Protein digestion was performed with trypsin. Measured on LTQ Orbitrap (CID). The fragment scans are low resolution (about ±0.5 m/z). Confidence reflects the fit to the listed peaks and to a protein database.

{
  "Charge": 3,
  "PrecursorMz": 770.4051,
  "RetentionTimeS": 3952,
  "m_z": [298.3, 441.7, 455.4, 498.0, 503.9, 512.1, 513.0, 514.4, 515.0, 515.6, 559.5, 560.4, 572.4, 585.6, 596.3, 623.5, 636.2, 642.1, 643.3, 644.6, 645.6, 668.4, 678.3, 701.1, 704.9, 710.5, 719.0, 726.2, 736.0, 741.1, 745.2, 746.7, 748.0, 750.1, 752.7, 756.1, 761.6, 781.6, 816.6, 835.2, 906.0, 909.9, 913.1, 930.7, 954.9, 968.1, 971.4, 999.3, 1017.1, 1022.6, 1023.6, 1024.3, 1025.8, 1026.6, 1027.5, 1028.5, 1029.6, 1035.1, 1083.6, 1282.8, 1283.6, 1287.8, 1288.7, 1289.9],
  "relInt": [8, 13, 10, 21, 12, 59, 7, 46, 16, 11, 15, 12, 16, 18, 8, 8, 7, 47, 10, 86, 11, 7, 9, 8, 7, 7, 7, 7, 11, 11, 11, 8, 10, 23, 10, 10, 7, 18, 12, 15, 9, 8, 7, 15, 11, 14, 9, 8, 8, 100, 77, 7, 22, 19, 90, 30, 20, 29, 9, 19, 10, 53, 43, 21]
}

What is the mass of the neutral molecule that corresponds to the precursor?
2308.193 Da, calculated as (m/z − 1.00728) × 3.

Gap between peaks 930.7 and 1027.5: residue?
Subtraction gives 96.8, which matches the residue mass of proline (P) (97.1).

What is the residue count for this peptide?
The peptide has 21 residues.

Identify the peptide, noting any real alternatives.
LKAGEC(cam)HLIPYPNAADVAELK
Confidence in the match: confident, 99%

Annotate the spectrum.
455.4 b_8^2, 512.1 b_9^2, 514.4 y_10^2, 559.5 y_5, 642.1 b_11^2, 644.6 y_12^2, 701.1 y_13^2, 816.6 y_8, 906.0 y_16^2, 930.7 y_9, 999.3 y_18^2, 1022.6 b_9, 1023.6 b_9+i, 1025.8 b_19^2 or y_19-18^2, 1027.5 y_10, 1028.5 y_10+i, 1282.8 b_11, 1287.8 y_12, 1288.7 y_12+i